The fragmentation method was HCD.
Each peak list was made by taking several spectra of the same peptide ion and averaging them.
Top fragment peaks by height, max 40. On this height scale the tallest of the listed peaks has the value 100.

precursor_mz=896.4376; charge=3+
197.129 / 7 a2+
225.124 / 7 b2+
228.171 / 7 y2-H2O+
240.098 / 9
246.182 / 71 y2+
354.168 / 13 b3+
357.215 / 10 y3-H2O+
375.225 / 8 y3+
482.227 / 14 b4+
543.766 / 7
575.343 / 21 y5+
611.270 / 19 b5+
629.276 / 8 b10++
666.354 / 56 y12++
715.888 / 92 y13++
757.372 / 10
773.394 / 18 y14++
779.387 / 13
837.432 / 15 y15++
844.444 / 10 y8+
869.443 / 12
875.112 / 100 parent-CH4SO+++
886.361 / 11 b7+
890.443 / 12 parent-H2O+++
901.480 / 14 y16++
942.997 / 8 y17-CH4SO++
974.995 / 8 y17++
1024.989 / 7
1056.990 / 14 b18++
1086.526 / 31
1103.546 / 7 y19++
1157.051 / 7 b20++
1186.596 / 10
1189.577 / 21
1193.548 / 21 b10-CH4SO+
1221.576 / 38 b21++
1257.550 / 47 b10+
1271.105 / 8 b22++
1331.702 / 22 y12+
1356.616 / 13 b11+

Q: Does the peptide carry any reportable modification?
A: Yes, list cyclisation to pyroglutamate on Q1 and oxidation on M7.

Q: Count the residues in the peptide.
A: Length: 23 residues.

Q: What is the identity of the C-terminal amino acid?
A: K = lysine.

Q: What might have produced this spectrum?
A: Q(-17.03)LEQEQM(+15.99)KQDVPSFRPGDTVEVK (99%)

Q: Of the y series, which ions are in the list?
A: y2, y3, y5, y8, y12, y13, y14, y15, y16, y17 and y19.